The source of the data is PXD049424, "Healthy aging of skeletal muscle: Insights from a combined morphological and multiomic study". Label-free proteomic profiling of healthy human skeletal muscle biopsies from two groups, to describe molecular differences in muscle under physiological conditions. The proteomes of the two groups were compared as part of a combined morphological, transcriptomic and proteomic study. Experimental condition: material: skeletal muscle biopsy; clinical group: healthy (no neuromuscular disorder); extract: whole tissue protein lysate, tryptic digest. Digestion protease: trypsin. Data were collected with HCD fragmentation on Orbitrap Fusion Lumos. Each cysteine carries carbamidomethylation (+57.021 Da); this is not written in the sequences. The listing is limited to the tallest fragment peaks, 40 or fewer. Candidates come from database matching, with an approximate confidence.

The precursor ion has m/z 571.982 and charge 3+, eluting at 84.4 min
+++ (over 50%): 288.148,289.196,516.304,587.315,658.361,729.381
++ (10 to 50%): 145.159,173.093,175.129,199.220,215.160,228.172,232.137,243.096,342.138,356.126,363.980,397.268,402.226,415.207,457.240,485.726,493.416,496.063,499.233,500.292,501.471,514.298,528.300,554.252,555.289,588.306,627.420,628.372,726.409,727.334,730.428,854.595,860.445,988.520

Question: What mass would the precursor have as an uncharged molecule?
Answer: The neutral mass is 1712.924 Da, from (m/z − 1.00728) × 3.

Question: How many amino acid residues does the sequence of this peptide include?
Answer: Length: 17 residues.

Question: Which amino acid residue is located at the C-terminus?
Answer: Residue: arginine (R).

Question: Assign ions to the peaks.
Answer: 173.09 (b2) | 232.14 (y2) | 415.21 (b4) | 516.30 (y5) | 528.30 (b5) | 587.32 (y6) | 658.36 (y7) | 729.38 (y8) | 860.45 (y9) | 988.52 (y10)

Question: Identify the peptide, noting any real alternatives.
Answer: TAIEIVVQMAAANGIGR (confidence 99%)

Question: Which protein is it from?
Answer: Phosphoglucomutase-like protein 5 (PGM5, Q15124), residues 74 to 90.

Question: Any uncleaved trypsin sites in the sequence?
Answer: Count: 0.

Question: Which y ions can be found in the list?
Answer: y2, y5, y6, y7, y8, y9 and y10.